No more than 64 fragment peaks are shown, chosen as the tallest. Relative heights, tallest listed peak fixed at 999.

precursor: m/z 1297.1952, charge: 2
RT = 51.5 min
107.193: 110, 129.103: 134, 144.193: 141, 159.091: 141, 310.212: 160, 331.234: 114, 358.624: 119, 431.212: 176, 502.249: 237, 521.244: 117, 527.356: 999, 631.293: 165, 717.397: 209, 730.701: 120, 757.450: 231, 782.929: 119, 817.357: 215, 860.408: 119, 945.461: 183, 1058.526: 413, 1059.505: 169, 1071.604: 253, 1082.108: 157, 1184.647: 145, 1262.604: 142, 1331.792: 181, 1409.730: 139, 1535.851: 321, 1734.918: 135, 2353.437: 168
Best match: MIWAEADKLGFFINTVTEPVLAK
Posterior probability: 99%
Modified residues: none; Calculated mass: 2592.3662 Da; Explained intensity: 65%; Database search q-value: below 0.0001; Protein match: Peptidase M16 domain protein (Celly_2535, F0RIK8); Taxon: Cellulophaga lytica; Neutral mass: 2592.376 Da
Interpreted peaks:
107.193: 110 unassigned, 129.103: 134 y1-H2O, 144.193: 141 unassigned, 159.091: 141 immonium W, 310.212: 160 PVL internal, 331.234: 114 y3, 358.624: 119 unassigned, 431.212: 176 b3, 502.249: 237 b4, 521.244: 117 unassigned, 527.356: 999 y5, 631.293: 165 b5, 717.397: 209 unassigned, 730.701: 120 unassigned, 757.450: 231 y7, 782.929: 119 unassigned, 817.357: 215 b7, 860.408: 119 unassigned, 945.461: 183 b8, 1058.526: 413 b9, 1059.505: 169 unassigned, 1071.604: 253 y10, 1082.108: 157 y20++, 1184.647: 145 unassigned, 1262.604: 142 unassigned, 1331.792: 181 unassigned, 1409.730: 139 unassigned, 1535.851: 321 y14, 1734.918: 135 unassigned, 2353.437: 168 unassigned

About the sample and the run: Species in the dataset: Cellulophaga lytica and Pseudosulfitobacter pseudonitzschiae. Cells harvested from RMAR agar plates, lysed in SDS/DTT buffer by sonication, digested using protein aggregation capture on microparticles; nano-LC (nLC1000) Orbitrap Exploris 480 data-dependent MS/MS, label-free quantification with MaxQuant. Recorded for this sample: material: cells from agar colonies; medium: RMAR agar (1.2% agar). Proteins were subjected to digestion with trypsin. Fragmentation: HCD; instrument: Orbitrap Exploris 480.